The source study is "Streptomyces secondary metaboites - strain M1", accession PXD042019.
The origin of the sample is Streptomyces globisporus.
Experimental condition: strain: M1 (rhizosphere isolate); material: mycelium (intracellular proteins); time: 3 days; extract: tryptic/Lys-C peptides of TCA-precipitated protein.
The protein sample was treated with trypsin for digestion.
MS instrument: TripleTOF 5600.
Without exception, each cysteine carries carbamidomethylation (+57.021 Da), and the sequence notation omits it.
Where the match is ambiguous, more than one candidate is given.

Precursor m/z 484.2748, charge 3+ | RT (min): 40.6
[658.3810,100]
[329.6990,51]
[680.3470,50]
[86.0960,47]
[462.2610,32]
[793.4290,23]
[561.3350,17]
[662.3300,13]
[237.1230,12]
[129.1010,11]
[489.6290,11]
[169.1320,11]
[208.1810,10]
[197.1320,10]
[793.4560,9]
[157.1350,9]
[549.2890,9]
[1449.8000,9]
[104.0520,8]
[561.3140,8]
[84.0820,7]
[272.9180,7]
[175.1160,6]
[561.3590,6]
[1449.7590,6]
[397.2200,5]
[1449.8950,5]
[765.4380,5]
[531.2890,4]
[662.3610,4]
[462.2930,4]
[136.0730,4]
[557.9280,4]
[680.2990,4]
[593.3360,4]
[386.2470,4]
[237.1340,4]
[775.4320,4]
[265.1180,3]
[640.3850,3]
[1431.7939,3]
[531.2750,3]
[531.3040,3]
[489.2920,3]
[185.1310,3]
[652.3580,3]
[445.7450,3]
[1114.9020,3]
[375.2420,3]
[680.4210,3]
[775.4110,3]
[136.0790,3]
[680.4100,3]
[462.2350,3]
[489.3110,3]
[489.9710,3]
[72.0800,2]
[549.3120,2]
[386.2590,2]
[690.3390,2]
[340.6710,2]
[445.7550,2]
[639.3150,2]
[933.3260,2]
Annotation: 175.1160 -> y1 +R, 375.2420 -> y3 +TV, 462.2610 -> y4 +S, 561.3350 -> y5 +V, 658.3810 -> y6 +P, 329.6990 -> y6^2, 386.2470 -> y7^2 +L, 549.3120 -> b5, 680.3470 -> b6 +M, 340.6710 -> b6^2, 793.4290 -> b7 +L, 397.2200 -> b7^2, 445.7450 -> b8^2 +P, 640.3850 -> y6-H2O, 531.2890 -> b5-H2O, 662.3300 -> b6-H2O, 775.4110 -> b7-H2O, 765.4380 -> a7, 72.0800 -> immonium V, 84.0820 -> immonium K-NH3, 86.0960 -> immonium L/I, 104.0520 -> immonium M
Putative IDs:
1. KTAFTMLPVSTVR: 0.99
Mods: none
Precursor error: +0.8 ppm
Explained intensity: 64%
Measured neutral mass: 1449.803 Da
Residues the ladder does not order: K1-T5, T11-V12